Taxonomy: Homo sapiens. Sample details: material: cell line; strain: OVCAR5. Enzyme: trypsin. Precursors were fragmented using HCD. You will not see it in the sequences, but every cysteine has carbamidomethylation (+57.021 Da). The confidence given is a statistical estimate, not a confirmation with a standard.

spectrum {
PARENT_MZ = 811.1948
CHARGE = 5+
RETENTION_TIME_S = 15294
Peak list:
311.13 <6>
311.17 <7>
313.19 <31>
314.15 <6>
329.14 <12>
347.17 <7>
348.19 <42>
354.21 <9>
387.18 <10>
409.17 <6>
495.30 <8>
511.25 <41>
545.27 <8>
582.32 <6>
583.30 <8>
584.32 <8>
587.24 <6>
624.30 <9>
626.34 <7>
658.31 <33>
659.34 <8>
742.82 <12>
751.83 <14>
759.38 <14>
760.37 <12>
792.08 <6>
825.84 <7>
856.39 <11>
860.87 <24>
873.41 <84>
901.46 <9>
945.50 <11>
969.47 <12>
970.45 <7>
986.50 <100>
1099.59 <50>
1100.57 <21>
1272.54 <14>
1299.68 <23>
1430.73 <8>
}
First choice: PEEVHHGEEEVETFAFQAEIAQLMSLIINTFYSNK selected as M+1 (75%) or PEEVHHGEEEVETFAFQAEIAQ[Deamidated]LMSLIINTFYSNK (10%) or PEEVHHGEEEVETFAFQ[Deamidated]AEIAQLMSLIINTFYSNK (5%)
Protein: Heat shock protein HSP 90-beta (HSP90AB1, P08238) | Location: 2-36
Peak identities, assuming the first: 311.13 -> internal QAE-H2O, 313.19 -> internal IAQ, 329.14 -> internal QAE, 347.17 -> internal AFQ, 348.19 -> y3+, 511.25 -> y4+, 587.24 -> b10++, 658.31 -> y5+, 742.82 -> b13-H2O++, 751.83 -> b13++, 759.38 -> y6+, 856.39 -> y7-NH3+, 860.87 -> b15++, 873.41 -> y7+, 969.47 -> y8-NH3+, 986.50 -> y8+, 1099.59 -> y9+, 1272.54 -> b11+, 1299.68 -> y11+, 1430.73 -> y12+